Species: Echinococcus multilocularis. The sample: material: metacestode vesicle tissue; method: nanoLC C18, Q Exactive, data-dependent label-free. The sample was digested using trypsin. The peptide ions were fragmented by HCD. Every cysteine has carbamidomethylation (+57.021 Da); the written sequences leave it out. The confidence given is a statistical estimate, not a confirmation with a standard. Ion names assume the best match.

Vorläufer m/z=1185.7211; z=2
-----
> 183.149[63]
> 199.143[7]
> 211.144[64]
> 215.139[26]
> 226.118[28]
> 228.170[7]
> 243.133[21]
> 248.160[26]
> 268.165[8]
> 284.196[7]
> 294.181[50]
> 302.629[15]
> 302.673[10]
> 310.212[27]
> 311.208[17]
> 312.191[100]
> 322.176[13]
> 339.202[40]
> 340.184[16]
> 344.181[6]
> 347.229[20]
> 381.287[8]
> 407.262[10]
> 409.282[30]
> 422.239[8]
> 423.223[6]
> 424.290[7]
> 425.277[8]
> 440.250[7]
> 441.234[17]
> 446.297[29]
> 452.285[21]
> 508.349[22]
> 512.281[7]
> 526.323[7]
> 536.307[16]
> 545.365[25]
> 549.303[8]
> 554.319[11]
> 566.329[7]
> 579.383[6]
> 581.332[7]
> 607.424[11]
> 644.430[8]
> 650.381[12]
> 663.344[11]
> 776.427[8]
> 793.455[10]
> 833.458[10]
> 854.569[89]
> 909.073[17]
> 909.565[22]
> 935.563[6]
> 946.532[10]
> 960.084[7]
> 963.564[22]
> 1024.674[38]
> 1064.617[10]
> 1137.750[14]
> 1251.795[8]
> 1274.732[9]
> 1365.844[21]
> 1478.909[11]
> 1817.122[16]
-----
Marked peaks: int. LP-CO at 183.15, int. VV at 199.14, int. LP at 211.14, a(2) at 215.14, int. PGA at 226.12, b(2) at 243.13, y(2) at 248.16, int. GIP at 268.17, int. LGI at 284.20, int. PLV at 310.21, a(3) at 312.19, b(3)-H2O at 322.18, int. PGAL at 339.20, b(3) at 340.18, y(3) at 347.23, int. PLVV at 409.28, int. LPIT at 425.28, y(4) at 446.30, int. PGALI at 452.29, int. PLVVV at 508.35, a(5) at 526.32, b(5)-H2O at 536.31, y(5) at 545.37, b(5) at 554.32, int. PGALIN at 566.33, y(6) at 644.43, y(8) at 854.57, y(18)²⁺ at 909.07, y(10) at 1024.67, y(11) at 1137.75, y(12) at 1251.80, y(13) at 1365.84, y(14) at 1478.91, y(18) at 1817.12
Interpretation: ELPITPGALINNLGIPLVVVVTK (0.95)
Monoisotopic mass: 2369.4298 Da | Bonds covered: 14 of 22 | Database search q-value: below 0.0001 | Source protein: Dynein light intermediate chain (EmuJ_000071800, A0A087VXH1) | Location: 278-300 | Precursor neutral mass: 2369.428 Da | Order taken from the database: E1-L2, I4-T5, P6-L9, G14-I15, P16-L17, T22-K23